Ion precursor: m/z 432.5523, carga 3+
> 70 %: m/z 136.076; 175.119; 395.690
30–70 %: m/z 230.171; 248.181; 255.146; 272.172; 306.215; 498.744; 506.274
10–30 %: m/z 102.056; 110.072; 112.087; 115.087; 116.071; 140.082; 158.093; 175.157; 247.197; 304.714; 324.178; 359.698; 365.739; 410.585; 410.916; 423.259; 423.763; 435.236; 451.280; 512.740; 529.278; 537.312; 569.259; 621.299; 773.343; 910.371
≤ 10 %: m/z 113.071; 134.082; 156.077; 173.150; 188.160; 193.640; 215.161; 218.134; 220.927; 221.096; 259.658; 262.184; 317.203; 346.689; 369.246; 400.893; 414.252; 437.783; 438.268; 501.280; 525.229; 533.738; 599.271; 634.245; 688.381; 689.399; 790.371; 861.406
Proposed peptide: [TMT6plex]-RC[Carbamidomethyl]EDAYPR
Estimated probability: 99%
Chemical formula: C51[13C]4H87N16[15N]O17S; Calculated monoisotopic mass: 1294.6291 Da; Error: +4.6 ppm; Share of listed intensity explained: 54%; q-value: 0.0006; Observed mass: 1294.635 Da
Marked peaks: 102.056 = E immonium, 112.087 = R-NH3 immonium, 136.076 = Y immonium, 158.093 = y1-NH3, 175.119 = y1, 193.640 = b1^2+, 230.171 = tag ion, 255.146 = y2-NH3, 272.172 = y2, 395.690 = b4^2+, 435.236 = y3, 506.274 = y4, 512.740 = b6^2+, 529.278 = b2-NH3, 621.299 = y5, 773.343 = b4-NH3, 790.371 = b4, 861.406 = b5, 910.371 = y7

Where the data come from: The protein sample was treated with trypsin for digestion. MS instrument: Q Exactive HF.